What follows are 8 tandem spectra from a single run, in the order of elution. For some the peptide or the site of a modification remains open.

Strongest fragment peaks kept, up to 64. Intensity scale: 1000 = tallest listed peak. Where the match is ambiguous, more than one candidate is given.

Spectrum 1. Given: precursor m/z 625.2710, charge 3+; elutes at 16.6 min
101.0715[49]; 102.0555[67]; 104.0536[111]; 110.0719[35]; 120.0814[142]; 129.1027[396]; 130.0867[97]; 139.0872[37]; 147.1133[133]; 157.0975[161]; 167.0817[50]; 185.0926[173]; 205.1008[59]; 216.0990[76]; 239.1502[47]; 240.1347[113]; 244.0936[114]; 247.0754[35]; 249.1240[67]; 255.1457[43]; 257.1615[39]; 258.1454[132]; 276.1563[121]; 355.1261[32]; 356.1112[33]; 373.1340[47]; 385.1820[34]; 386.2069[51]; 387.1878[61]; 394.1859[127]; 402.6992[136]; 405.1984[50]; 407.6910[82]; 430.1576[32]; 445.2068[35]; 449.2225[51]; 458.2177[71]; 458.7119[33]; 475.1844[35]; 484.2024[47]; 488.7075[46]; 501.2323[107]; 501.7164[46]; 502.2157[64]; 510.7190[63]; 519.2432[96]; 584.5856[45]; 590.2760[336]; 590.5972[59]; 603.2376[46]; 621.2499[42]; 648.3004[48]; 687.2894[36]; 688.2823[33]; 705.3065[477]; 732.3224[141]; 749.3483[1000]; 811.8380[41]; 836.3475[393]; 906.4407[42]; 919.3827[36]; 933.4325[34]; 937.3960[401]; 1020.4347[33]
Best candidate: KQEDFM[Carbamidomethyl]TTMDANEEK (0.75)
Marked peaks: {"y1": 147.1133, "y2": 276.1563, "y3": 405.1984, "y4": 519.2432, "y5": 590.2760, "y6": 705.3065, "y11++": 687.2894, "b2": 257.1615, "b3": 386.2069, "b4": 501.2323, "b5": 648.3004, "y1-H2O": 129.1027, "y1-NH3": 130.0867, "y2-H2O": 258.1454, "y3-H2O": 387.1878, "y4-NH3": 502.2157, "y6-NH3": 688.2823, "b2-H2O": 239.1502, "b2-NH3": 240.1347, "b3-NH3++": 185.0926, "b4-NH3": 484.2024, "internal-NE-CO": 216.0990, "internal-NE": 244.0936, "internal-MD": 247.0754, "internal-QED-H2O": 355.1261, "internal-QED": 373.1340, "internal-DANE": 430.1576, "Q immonium": 101.0715, "E immonium": 102.0555, "M immonium": 104.0536, "F immonium": 120.0814}

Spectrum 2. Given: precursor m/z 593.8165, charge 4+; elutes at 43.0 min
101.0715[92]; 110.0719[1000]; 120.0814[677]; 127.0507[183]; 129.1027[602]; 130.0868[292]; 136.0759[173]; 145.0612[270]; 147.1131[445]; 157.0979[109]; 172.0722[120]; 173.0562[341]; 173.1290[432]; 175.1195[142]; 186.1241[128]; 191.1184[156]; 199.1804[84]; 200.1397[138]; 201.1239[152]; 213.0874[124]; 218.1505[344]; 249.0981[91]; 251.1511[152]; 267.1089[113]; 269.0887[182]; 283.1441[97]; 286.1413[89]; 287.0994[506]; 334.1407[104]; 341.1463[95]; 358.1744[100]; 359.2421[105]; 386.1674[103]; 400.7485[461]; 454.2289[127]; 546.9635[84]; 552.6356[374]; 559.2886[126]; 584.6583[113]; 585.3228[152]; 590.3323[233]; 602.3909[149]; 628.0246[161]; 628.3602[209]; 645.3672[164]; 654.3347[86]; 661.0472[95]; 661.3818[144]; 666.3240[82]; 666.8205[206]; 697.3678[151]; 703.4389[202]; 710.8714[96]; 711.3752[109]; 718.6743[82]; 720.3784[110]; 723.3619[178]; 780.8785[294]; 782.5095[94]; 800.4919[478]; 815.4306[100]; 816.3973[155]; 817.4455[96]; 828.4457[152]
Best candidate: DGNVLLH[Carbamidomethyl]EMQIQHPTASLIAK (0.20); or DGNVLLHEMQIQH[Carbamidomethyl]PTASLIAK (0.15)
The peaks do not settle the modification site.
Marked peaks under the best match: {"y1": 147.1131, "y2": 218.1505, "y6": 602.3909, "y7": 703.4389, "y8": 800.4919, "y8++": 400.7485, "b2": 173.0562, "b3": 287.0994, "b4": 386.1674, "y1-H2O": 129.1027, "y1-NH3": 130.0868, "y2-H2O": 200.1397, "y2-NH3": 201.1239, "y12-NH3++": 645.3672, "b3-H2O": 269.0887, "a2": 145.0612, "a4": 358.1744, "internal-GN": 172.0722, "Q immonium": 101.0715, "H immonium": 110.0719}

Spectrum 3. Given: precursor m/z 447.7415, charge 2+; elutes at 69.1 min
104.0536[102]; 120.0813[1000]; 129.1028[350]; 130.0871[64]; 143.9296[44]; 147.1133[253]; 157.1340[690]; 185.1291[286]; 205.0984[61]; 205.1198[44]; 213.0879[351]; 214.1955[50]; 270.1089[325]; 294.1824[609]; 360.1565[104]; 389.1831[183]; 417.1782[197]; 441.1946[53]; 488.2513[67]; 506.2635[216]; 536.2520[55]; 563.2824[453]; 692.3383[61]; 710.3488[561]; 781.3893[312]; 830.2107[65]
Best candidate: LAFGPDFK (0.99)
Molecular formula: C44H63N9O11 | Error: +4.2 ppm
Marked peaks: {"y1": 147.1133, "y2": 294.1824, "y4": 506.2635, "y5": 563.2824, "y6": 710.3488, "y7": 781.3893, "b2": 185.1291, "y1-H2O": 129.1028, "y1-NH3": 130.0871, "y4-H2O": 488.2513, "y6-H2O": 692.3383, "a2": 157.1340, "internal-FG": 205.0984, "internal-PD": 213.0879, "internal-GPD": 270.1089, "internal-PDF": 360.1565, "internal-FGPD": 417.1782, "F immonium": 120.0813}

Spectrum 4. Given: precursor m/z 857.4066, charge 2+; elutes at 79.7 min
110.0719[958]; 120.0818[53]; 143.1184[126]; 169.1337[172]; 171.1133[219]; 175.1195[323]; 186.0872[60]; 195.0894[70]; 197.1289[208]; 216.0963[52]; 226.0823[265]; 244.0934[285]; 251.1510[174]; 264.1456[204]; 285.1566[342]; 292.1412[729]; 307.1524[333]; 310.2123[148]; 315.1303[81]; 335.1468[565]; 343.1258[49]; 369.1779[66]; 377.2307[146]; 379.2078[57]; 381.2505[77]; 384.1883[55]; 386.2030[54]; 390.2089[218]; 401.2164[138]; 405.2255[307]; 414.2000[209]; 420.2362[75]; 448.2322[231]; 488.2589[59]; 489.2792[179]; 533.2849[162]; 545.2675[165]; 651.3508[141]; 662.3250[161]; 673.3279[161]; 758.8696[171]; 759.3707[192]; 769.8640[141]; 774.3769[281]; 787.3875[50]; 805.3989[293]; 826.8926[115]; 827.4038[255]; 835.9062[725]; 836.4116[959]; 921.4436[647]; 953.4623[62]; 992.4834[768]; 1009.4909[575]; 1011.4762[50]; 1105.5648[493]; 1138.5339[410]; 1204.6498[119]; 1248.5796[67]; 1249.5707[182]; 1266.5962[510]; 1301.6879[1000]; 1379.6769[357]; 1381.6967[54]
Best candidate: [Carbamyl]-PGHLQEGFGC[Carbamidomethyl]VVTNR (0.85)
Molecular formula: C72H112N24O23S | Error: -3.9 ppm
Marked peaks: {"y1": 175.1195, "y3": 390.2089, "y4": 489.2792, "y7": 805.3989, "y9": 1009.4909, "y10": 1138.5339, "y11": 1266.5962, "y12": 1379.6769, "y13++": 758.8696, "y14++": 787.3875, "b3": 335.1468, "b4": 448.2322, "y11-H2O": 1248.5796, "y11-NH3": 1249.5707, "a3": 307.1524, "a4": 420.2362, "internal-QEG": 315.1303, "internal-HLQ": 379.2078, "H immonium": 110.0719, "F immonium": 120.0818, "y13++ M+1": 759.3707}

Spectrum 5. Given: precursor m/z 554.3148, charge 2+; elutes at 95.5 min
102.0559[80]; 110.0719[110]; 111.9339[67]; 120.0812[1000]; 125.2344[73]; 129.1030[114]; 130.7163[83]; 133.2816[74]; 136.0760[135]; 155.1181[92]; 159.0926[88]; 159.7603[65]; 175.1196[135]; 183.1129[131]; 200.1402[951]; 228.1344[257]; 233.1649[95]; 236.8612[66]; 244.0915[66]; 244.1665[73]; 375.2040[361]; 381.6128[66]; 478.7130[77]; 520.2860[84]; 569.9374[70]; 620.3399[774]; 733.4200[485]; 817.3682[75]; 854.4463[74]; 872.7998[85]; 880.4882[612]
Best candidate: NLFLGSLTSR (0.75)
Marked peaks: {"y1": 175.1196, "y6": 620.3399, "y7": 733.4200, "y8": 880.4882, "b2": 228.1344, "b3": 375.2040, "a2": 200.1402, "F immonium": 120.0812}

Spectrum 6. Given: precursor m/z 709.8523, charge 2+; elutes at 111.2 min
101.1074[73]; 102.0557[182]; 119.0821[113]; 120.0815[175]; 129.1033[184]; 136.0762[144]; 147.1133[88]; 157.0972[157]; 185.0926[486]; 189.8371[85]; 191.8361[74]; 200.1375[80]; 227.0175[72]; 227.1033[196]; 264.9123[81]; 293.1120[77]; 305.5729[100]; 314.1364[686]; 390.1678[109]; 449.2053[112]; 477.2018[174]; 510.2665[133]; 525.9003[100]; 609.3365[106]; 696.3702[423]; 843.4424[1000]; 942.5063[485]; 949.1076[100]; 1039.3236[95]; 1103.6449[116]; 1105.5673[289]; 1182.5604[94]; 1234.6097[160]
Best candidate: SPEYVFSVSTFR (0.99)
Molecular formula: C66H95N15O20 | Error: +1.6 ppm
Marked peaks: {"y4": 510.2665, "y5": 609.3365, "y6": 696.3702, "y7": 843.4424, "y8": 942.5063, "y9": 1105.5673, "y10": 1234.6097, "b2": 185.0926, "b3": 314.1364, "b4": 477.2018, "a2": 157.0972, "a4": 449.2053, "internal-PE": 227.1033, "internal-EY": 293.1120, "internal-PEY": 390.1678, "E immonium": 102.0557, "F immonium": 120.0815, "Y immonium": 136.0762}

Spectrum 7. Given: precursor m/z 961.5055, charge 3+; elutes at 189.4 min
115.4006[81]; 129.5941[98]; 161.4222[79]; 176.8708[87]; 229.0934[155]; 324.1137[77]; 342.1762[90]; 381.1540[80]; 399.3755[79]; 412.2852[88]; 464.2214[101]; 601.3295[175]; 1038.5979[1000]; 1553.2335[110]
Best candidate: NNLTFLYLDHNALESVPLNLPESLR (0.60)
Marked peaks: {"y5": 601.3295, "y9": 1038.5979, "b2": 229.0934, "b3": 342.1762}

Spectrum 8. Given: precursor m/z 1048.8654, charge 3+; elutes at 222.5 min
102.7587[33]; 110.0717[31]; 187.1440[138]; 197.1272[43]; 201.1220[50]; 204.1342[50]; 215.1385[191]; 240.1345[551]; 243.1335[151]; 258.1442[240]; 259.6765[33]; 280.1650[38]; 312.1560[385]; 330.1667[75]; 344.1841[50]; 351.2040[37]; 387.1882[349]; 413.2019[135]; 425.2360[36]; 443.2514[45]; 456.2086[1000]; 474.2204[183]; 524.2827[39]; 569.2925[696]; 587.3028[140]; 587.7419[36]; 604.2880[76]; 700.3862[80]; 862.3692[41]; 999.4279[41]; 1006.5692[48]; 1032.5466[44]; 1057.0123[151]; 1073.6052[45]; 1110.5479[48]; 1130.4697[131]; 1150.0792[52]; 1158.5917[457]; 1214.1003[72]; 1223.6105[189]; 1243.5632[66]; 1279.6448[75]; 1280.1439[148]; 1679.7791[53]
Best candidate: [Carbamyl]-TIESILEPVAQQISHLVIMHEEGEVDGK (0.40)
Marked peaks: {"y2": 204.1342, "y6": 604.2880, "y8": 862.3692, "y9": 999.4279, "y10": 1130.4697, "y11": 1243.5632, "y15": 1679.7791, "y21++": 1158.5917, "y23++": 1279.6448, "b2": 258.1442, "b3": 387.1882, "b4": 474.2204, "b5": 587.3028, "b6": 700.3862, "y21-NH3++": 1150.0792, "y22-H2O++": 1214.1003, "b2-H2O": 240.1345, "b4-H2O": 456.2086, "b5-H2O": 569.2925, "internal-PV": 197.1272, "internal-SI": 201.1220, "internal-IE-CO": 215.1385, "internal-IE": 243.1335, "internal-IES-H2O": 312.1560, "internal-IES": 330.1667, "internal-IESI": 443.2514, "internal-PVAQQ": 524.2827, "H immonium": 110.0717, "y23++ M+1": 1280.1439}

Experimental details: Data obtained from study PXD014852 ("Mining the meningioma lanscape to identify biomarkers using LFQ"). Sample source (organism): Homo sapiens. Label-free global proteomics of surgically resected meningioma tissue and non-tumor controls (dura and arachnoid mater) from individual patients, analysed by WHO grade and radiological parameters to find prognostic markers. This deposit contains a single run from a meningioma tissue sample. Conditions of this sample: material: brain tumor tissue; clinical group: meningioma. Proteins were proteolysed with trypsin. Fragmentation: HCD; instrument: Q Exactive.